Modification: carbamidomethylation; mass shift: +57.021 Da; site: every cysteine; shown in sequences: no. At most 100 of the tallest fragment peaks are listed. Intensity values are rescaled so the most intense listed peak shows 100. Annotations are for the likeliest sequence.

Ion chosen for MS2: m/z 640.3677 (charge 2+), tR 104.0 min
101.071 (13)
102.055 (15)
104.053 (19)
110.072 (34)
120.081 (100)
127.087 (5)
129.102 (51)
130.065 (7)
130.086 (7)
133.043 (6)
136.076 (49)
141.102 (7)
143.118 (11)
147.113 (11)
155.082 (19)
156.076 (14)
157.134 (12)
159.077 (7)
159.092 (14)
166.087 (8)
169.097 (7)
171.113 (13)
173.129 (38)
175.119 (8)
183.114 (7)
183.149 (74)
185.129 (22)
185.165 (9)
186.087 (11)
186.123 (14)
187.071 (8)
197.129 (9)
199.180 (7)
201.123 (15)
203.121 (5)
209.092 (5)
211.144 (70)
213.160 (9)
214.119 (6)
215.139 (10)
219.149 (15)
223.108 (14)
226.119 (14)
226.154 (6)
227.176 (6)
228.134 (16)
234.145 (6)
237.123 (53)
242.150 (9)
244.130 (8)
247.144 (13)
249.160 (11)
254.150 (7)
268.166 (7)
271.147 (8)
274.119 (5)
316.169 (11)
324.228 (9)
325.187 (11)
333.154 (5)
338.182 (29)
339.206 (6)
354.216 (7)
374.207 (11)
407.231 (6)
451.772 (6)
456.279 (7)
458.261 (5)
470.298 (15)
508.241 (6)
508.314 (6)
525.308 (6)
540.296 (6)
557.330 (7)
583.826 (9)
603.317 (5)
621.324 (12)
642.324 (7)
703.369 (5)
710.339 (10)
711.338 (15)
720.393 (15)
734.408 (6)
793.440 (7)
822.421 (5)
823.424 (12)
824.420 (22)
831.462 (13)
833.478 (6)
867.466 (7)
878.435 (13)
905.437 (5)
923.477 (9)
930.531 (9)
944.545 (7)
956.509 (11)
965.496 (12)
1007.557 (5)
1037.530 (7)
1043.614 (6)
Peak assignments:
237.123	y(2)
793.440	y(7)
956.509	y(8)
583.826	y(10)^2+
211.144	b(2)
324.228	b(3)
703.369	b(6)
831.462	b(7)
944.545	b(8)
1043.614	b(9)
407.231	b(7)-18^2+
183.149	a(2)
374.207	PIY internal
456.279	DKIV internal
458.261	TDKI internal
508.241	YTDK internal
120.081	immonium F
136.076	immonium Y
Proposed sequence: LPIYTDKIVFA (confidence 99%)
Modifications: none | Formula: C63H98N12O16 | Theoretical neutral mass: 1278.7224 Da | Precursor error: -1.2 ppm | Matched intensity: 33% | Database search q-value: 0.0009 | Stretches of unproven order: T5-D6, F10-A11

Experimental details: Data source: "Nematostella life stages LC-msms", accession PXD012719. Sample organism: Nematostella vectensis. Protease used: trypsin. Fragmentation by HCD; spectra measured on Q Exactive.